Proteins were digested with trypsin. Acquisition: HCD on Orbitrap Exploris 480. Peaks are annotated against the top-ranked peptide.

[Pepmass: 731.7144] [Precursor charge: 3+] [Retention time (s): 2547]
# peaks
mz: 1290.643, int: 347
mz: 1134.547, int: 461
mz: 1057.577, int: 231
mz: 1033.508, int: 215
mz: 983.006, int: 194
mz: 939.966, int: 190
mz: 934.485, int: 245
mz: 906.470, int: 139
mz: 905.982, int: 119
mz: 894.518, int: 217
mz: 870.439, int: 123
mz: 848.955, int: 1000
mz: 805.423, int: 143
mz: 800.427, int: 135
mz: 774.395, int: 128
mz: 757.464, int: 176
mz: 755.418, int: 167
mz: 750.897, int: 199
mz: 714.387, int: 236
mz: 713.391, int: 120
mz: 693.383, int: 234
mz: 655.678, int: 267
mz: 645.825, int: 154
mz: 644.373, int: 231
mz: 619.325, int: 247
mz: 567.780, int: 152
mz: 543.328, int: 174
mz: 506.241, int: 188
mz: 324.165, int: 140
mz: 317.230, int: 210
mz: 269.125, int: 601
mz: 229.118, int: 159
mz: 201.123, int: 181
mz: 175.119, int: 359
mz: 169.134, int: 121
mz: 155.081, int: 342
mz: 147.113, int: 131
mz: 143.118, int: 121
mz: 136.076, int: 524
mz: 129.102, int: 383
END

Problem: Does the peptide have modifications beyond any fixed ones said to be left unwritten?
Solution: Yes. Modification(s): methylation on K18.

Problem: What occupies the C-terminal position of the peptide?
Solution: Arginine (R)

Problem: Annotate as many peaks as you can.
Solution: 175.119: y1, 317.230: y2, 543.328: y4, 644.373: y5, 757.464: y6, 894.518: y7, 1057.577: y8, 693.383: y11 2+, 750.897: y12 2+, 800.427: y13 2+, 848.955: y14 2+, 905.982: y15 2+, 934.485: y16 2+, 983.006: y17 2+, 655.678: y17 3+, 229.118: b2, 201.123: a2, 155.081: internal PG, 269.125: internal PGN, 136.076: imm(Y)

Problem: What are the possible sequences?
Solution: IDPGNPVDTNIYHLTPEK[Methyl]R (probable)